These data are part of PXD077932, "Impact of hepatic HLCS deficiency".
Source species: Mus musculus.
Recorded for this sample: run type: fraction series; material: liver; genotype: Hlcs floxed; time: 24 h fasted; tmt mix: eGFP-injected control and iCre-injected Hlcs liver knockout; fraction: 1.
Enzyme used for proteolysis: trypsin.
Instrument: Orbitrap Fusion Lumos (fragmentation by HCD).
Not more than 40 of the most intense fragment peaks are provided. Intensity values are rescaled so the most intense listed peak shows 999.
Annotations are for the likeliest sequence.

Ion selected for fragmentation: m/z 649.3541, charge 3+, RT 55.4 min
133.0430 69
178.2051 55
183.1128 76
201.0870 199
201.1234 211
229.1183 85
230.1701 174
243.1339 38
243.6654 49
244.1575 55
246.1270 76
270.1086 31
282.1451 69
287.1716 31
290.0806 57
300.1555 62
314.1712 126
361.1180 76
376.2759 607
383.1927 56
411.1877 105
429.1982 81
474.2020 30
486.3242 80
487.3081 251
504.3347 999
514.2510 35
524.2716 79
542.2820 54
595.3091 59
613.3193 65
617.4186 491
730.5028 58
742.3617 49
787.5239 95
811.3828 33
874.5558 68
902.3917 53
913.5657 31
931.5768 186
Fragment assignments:
133.04,immonium C(cam)
201.09,int. AE
201.12,a2
229.12,b2
230.17,intact tag
243.13,int. EL
244.16,y2-NH3²⁺
282.15,b3-H2O
290.08,int. EC[+57.0215]
300.16,b3
314.17,int. AEL
361.12,int. AEC[+57.0215]
376.28,y1
411.19,b4-H2O
429.20,b4
474.20,int. LAEC[+57.0215]
486.32,y2-H2O
487.31,y2-NH3
504.33,y2
524.27,b5-H2O
542.28,b5
595.31,b6-H2O
613.32,b6
617.42,y3
730.50,y4
742.36,b7
787.52,y5
874.56,y6
902.39,b8
913.57,y7-H2O
931.58,y7
Hits:
- EVAELAEC[+57.0215]IGSGLIQK[+229.1629] (99%)
Mods: carbamidomethylation on C8 and a TMT 6/10/11-plex tag on K16
Share of listed intensity explained: 91%
Bond coverage: 14 of 15
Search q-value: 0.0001
Source protein: Long-chain-fatty-acid--CoA ligase 1 (Acsl1, P41216)
Position in protein: 126-141
Protein's organism: Mus musculus